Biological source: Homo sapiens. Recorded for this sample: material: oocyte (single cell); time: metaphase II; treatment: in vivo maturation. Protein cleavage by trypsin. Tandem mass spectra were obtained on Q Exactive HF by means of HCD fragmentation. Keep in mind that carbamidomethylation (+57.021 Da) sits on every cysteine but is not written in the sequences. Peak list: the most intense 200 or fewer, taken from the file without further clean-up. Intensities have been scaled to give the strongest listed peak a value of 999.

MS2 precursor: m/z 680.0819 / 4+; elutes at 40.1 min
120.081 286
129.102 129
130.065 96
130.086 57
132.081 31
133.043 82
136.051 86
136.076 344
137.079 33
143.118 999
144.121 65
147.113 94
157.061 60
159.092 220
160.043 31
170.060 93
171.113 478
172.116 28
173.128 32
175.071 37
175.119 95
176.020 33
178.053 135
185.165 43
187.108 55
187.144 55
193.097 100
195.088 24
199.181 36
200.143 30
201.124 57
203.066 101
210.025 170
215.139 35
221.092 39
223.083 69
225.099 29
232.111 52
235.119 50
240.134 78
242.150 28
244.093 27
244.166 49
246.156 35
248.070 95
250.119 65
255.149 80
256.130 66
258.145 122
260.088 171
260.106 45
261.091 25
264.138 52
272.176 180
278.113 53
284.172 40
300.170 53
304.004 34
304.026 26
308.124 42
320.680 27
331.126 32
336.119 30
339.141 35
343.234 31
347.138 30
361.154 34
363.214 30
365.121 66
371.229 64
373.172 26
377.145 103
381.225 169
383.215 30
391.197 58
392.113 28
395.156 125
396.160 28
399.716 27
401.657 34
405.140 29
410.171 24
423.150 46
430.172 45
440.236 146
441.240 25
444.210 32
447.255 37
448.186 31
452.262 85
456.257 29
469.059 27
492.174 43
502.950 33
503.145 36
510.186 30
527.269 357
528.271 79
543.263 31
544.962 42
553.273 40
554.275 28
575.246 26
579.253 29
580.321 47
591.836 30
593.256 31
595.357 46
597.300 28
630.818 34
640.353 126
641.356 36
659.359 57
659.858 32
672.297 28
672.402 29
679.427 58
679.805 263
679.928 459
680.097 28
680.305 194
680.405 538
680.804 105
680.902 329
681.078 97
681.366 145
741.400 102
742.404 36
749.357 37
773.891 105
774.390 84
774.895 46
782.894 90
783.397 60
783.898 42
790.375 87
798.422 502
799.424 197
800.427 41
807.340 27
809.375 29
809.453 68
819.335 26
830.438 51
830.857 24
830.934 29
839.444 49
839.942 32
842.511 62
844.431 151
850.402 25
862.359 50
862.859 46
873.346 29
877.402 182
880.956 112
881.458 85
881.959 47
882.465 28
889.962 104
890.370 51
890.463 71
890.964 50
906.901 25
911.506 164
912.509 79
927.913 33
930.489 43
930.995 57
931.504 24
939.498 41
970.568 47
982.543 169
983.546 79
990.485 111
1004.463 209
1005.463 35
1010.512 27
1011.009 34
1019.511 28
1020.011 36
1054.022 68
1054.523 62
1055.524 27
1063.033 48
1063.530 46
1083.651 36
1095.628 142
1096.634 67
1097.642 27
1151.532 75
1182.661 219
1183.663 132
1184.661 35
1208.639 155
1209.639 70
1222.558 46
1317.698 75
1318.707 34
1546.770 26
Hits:
* AVSDGYSCVTLGGDH[Oxidation]SLAIGTISGHAR, 70%
Precursor neutral mass: 2716.298 Da
Assignments:
Imm-C(cam)	133.04
Imm-Y	136.08
Imm-Y 13C	137.08
a2	143.12
a2 13C	144.12
b2	171.11
b2 13C	172.12
int(VT-CO)	173.13
int(SD-CO)	175.07
y1	175.12
int(VS)	187.11
int(TL-CO)	187.14
int(GY-CO)	193.10
int(GH)	195.09
int(VT)	201.12
int(SD)	203.07
int(TL)	215.14
int(GY)	221.09
int(CV-CO)	232.11
b3-H2O	240.13
int(AIG)	242.15
y2	246.16
int(SC)	248.07
b3	258.15
int(SDG)	260.09
int(CV)	260.11
int(SDG) 13C	261.09
y5²⁺	264.14
int(GYS)	308.12
y6²⁺	320.68
int(DGY)	336.12
int(SCV)	347.14
int(CVT)	361.15
int(VTLG)	371.23
b4	373.17
y3	383.22
y8-NH3²⁺	391.20
y8²⁺	399.72
int(SDGY)	423.15
y4	440.24
y4 13C	441.24
y9-H2O²⁺	447.26
int(SCVT)	448.19
y9²⁺	456.26
y5	527.27
y5 13C	528.27
b6-H2O	575.25
y12²⁺	591.84
b6	593.26
y6	640.35
y6 13C	641.36
y13-H2O²⁺	659.36
y13-H2O²⁺ 13C	659.86
y7	741.40
y7 13C	742.40
y16-H2O²⁺	773.89
y16-H2O²⁺ 13C	774.39
y16-H2O²⁺ 13C2	774.90
y16²⁺	782.89
y16²⁺ 13C	783.40
y16²⁺ 13C2	783.90
y8	798.42
y8 13C	799.42
y8 13C2	800.43
y17-H2O²⁺	830.44
y17-H2O²⁺ 13C	830.93
y17²⁺	839.44
y17²⁺ 13C	839.94
y18-H2O²⁺	880.96
y18-H2O²⁺ 13C	881.46
y18-H2O²⁺ 13C2	881.96
y18-H2O²⁺ 13C3	882.47
y18²⁺	889.96
y18²⁺ 13C	890.46
y18²⁺ 13C2	890.96
y9	911.51
y9 13C	912.51
y19-H2O²⁺	930.49
y19-H2O²⁺ 13C	931.00
y19-H2O²⁺ 13C2	931.50
y19²⁺	939.50
y10	982.54
y10 13C	983.55
y20-H2O²⁺	1010.51
y20-H2O²⁺ 13C	1011.01
y20²⁺	1019.51
y20²⁺ 13C	1020.01
y21-H2O²⁺	1054.02
y21-H2O²⁺ 13C	1054.52
y21²⁺	1063.03
y21²⁺ 13C	1063.53
y11	1095.63
y11 13C	1096.63
y11 13C2	1097.64
y12	1182.66
y12 13C	1183.66
y12 13C2	1184.66
y13-H2O	1317.70
y13-H2O 13C	1318.71
y16-H2O	1546.77